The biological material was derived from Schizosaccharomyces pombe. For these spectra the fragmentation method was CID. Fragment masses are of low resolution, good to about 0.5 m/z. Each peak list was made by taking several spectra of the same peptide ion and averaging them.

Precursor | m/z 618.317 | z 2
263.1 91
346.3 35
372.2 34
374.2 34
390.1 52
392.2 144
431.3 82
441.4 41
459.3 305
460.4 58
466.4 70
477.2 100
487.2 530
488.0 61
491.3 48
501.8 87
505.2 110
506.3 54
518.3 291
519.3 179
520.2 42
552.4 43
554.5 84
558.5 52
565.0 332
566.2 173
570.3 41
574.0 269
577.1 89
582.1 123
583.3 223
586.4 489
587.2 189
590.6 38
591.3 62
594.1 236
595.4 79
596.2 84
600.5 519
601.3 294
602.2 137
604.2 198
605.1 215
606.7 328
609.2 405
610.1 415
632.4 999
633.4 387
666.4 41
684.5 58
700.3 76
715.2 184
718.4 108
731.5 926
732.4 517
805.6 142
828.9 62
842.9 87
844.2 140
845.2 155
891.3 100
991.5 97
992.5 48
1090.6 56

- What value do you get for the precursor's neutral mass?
  Multiplying (m/z − 1.00728) by 2 gives a neutral mass of 1234.619 Da.

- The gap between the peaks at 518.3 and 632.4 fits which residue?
  The observed gap, 114.1, agrees with the residue mass of asparagine (N), 114.0.

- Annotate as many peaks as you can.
  431.3	y4
518.3	y5 +S
632.4	y6 +N
731.5	y7 +V
991.5	y9 +FI
392.2	b3 +EDF
505.2	b4 +I
604.2	b5 +V
718.4	b6 +N
374.2	b3-H2O
487.2	b4-H2O
586.4	b5-H2O
700.3	b6-H2O
477.2	a4
609.2	precursor-H2O^2
633.4	y6+i
732.4	y7+i
992.5	y9+i

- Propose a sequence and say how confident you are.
  EDFIVNSNGLK
Assignment confidence: near certain

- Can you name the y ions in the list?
  y4, y5, y6, y7 and y9.